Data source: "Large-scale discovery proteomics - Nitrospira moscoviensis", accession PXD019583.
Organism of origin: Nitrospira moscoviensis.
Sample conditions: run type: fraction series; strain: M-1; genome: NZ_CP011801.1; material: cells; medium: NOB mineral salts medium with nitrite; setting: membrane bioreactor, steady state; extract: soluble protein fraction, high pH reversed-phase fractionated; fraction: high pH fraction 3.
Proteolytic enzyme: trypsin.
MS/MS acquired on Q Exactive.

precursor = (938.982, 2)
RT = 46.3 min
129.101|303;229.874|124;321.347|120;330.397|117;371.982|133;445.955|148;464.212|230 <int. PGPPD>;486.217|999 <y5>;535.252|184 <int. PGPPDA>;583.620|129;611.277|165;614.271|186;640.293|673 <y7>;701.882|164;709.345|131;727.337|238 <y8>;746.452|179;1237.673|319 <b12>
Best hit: KPVPADTTQIVSPGPPDAS
Match probability: 0.60
Could also be: anything else, probability 0.40